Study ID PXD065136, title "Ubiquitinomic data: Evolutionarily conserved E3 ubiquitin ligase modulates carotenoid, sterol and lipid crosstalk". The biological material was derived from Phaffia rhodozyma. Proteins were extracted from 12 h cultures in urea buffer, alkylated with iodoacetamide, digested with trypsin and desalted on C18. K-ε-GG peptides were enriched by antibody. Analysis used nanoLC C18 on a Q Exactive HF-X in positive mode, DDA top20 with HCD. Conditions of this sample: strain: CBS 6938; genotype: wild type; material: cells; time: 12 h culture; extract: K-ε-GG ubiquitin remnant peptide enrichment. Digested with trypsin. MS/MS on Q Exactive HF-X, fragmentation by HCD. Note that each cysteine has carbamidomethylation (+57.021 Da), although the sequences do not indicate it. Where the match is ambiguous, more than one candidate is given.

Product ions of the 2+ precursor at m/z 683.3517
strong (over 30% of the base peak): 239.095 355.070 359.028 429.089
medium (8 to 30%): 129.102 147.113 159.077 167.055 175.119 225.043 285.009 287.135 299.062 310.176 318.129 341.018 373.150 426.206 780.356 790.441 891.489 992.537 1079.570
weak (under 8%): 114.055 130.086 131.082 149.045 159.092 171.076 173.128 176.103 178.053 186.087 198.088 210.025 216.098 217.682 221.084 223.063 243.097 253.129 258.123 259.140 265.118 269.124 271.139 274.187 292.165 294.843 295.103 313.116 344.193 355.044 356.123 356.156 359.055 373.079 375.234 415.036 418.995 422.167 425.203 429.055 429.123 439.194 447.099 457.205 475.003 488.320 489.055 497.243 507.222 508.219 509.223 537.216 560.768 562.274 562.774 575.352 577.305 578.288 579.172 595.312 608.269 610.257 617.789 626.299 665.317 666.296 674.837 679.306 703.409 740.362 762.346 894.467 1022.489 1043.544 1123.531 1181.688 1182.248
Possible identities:
1) TGQSTTSQSLTVR - high
PTMs: none; Calculated mass: 1364.6896 Da; Matched intensity: 21%; Protein match: Diphthamide biosynthesis protein (A0A0F7SIK9); Position in protein: 583-595; Observed mass: 1364.689 Da
Fragment annotation:
  131.082 a2
  159.077 b2
  175.119 y1
  259.140 a3
  269.124 b3-H2O
  274.187 y2
  287.135 b3
  356.156 b4-H2O
  375.234 y3
  457.205 b5-H2O
  488.320 y4
  575.352 y5
  595.312 y11-H2O 2+
  674.837 prec-NH3 2+
  703.409 y6
  790.441 y7
  891.489 y8
  992.537 y9
  1079.570 y10